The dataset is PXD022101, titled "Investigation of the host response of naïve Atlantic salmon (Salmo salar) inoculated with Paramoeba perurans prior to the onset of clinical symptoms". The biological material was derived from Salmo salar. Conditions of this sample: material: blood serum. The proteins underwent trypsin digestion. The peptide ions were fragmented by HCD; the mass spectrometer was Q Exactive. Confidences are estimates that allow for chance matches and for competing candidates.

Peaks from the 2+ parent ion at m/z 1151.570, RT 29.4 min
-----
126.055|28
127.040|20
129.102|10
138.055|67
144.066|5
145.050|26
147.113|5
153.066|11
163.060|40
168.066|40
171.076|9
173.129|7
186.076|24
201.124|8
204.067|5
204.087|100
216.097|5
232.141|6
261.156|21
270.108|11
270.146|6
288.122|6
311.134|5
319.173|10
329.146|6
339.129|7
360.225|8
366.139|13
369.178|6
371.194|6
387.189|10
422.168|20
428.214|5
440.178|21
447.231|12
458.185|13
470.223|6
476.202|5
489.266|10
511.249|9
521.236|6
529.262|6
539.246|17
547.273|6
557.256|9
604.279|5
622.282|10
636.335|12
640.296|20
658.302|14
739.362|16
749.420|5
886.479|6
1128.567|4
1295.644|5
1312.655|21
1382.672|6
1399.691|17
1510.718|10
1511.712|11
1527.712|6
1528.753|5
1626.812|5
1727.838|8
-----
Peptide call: EGTSTVTVQSPSGGQHLFEVNK 99%
PTMs: none
Molecular formula: C98H156N28O36
Share of listed intensity explained: 27%
Backbone bonds with an ion: 14 of 21
Observed mass: 2301.125 Da
Order not fixed by the main ion series: E1-T3, S4-T5, V8-Q9, P11-S12, G13-Q15
Interpreted peaks: y(1)-H2O 129.102; y(1) 147.113; y(2) 261.156; b(3)-H2O 270.108; b(3) 288.122; internal-SPSG 329.146; y(3) 360.225; b(5)-H2O 458.185; b(5) 476.202; y(4) 489.266; b(6)-H2O 557.256; y(5) 636.335; b(7)-H2O 658.302; y(6) 749.420; y(7) 886.479; y(10) 1128.567; y(12)-NH3 1295.644; y(12) 1312.655; y(13)-NH3 1382.672; y(13) 1399.691; y(14)-NH3 1510.718; y(14)-NH3+i 1511.712; y(15) 1626.812; y(16) 1727.838